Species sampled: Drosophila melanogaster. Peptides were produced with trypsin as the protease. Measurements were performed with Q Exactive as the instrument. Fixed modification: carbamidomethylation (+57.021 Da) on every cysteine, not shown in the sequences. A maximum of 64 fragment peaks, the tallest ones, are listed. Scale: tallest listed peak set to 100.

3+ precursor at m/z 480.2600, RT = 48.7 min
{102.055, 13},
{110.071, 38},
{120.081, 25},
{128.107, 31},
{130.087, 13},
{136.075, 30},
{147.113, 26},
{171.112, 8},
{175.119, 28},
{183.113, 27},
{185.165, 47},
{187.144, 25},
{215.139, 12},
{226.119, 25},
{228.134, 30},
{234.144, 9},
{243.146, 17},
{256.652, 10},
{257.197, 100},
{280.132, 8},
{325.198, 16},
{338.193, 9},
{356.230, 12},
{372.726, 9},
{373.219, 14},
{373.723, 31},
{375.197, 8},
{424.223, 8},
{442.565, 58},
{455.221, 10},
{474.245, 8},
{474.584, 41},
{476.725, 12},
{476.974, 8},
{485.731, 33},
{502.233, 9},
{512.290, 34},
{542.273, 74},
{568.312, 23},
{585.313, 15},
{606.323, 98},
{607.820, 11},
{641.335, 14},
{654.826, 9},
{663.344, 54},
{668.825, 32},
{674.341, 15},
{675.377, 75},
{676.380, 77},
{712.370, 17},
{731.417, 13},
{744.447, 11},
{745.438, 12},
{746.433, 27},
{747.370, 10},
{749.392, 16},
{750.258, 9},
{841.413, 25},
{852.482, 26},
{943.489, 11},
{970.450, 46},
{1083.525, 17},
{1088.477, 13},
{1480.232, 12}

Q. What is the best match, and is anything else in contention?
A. INKIEEAEHSLR
Match probability: 99%

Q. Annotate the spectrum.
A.
- 175.119: y1
- 512.290: y4
- 256.652: y4++
- 641.335: y5
- 712.370: y6
- 841.413: y7
- 970.450: y8
- 485.731: y8++
- 1083.525: y9
- 542.273: y9++
- 606.323: y10++
- 663.344: y11++
- 442.565: y11+++
- 228.134: b2
- 356.230: b3
- 476.725: y8-H2O++
- 654.826: y11-NH3++
- 474.584: p-NH3+++
- 102.055: imm E
- 110.071: imm H